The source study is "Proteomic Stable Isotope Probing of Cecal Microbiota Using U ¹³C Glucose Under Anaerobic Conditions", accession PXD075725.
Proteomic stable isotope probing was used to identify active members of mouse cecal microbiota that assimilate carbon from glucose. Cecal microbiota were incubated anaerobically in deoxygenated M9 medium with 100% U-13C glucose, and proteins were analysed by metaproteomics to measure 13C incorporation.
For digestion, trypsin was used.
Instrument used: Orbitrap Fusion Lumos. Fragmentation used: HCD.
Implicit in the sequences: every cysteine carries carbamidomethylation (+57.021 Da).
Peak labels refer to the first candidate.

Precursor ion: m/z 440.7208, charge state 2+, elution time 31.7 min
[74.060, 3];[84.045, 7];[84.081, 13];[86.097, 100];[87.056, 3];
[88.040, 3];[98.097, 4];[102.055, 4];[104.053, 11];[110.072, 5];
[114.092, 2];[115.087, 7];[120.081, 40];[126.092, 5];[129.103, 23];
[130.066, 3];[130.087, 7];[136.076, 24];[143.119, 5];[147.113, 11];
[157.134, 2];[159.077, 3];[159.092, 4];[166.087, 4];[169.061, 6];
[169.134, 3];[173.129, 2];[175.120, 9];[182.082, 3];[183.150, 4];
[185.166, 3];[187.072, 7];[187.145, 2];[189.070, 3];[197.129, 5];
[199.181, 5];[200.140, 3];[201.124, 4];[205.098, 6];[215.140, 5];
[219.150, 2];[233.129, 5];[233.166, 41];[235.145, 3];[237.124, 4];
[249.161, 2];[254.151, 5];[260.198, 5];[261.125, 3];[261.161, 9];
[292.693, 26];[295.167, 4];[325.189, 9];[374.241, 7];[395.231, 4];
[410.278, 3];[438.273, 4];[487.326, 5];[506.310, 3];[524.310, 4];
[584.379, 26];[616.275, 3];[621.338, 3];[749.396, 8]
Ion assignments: 86.097 [immonium L/I], 88.040 [immonium D], 104.053 [immonium M], 120.081 [immonium F], 175.120 [y1], 189.070 [b2], 506.310 [y4], 621.338 [y5], 749.396 [y7]
Candidates: {"MGADAFLR": 0.80}
Measured neutral mass: 879.427 Da